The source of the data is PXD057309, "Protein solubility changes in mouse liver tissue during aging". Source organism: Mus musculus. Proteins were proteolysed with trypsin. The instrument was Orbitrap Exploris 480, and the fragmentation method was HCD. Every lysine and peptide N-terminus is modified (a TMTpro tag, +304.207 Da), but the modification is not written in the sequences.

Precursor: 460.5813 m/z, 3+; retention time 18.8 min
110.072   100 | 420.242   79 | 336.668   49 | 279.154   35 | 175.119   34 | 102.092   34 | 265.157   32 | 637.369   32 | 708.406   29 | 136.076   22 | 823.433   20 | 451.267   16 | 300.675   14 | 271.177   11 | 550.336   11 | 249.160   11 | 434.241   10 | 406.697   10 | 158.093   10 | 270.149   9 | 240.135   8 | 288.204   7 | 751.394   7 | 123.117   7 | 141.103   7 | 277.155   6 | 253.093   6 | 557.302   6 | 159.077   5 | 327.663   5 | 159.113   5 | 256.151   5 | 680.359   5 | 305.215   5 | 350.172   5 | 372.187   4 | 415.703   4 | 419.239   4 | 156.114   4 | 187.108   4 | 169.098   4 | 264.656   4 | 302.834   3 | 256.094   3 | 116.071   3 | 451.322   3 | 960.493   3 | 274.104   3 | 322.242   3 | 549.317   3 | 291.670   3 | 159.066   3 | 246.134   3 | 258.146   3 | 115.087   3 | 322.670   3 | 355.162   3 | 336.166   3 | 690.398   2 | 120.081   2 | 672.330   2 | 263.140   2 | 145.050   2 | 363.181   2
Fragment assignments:
- imm H, 110.072
- imm Y, 136.076
- y1-NH3, 158.093
- int AS, 159.077
- int SV-CO, 159.113
- int SV-H2O, 169.098
- y1, 175.119
- int SV, 187.108
- int ASV-H2O, 240.135
- int YL-CO, 249.160
- int HD, 253.093
- int DAS-H2O, 256.094
- int ASV, 258.146
- int VY, 263.140
- b2-H2O++, 270.149
- y2-NH3, 271.177
- int DAS, 274.104
- int YL, 277.155
- b2++, 279.154
- y2, 288.204
- tag ion, 305.215
- b3-H2O++, 327.663
- b3++, 336.668
- int SVY, 350.172
- b4-H2O++, 363.181
- b4++, 372.187
- b5-H2O++, 406.697
- b5++, 415.703
- b1, 420.242
- y3-NH3, 434.241
- y3, 451.267
- y4, 550.336
- b2, 557.302
- y5, 637.369
- b3, 672.330
- y6-H2O, 690.398
- y6, 708.406
- y7, 823.433
- y8, 960.493
ID: DHDASVYLR
ID confidence: high
Mods: only the fixed ones; Formula: C54[13C]7H95N15[15N]2O19; Monoisotopic mass: 1378.7166 Da; Bonds covered: 8 of 8; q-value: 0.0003; From protein: Sarcosine dehydrogenase, mitochondrial (Sardh, Q99LB7); Residues: 313-321; Observed mass: 1378.722 Da; Stretches of unproven order: none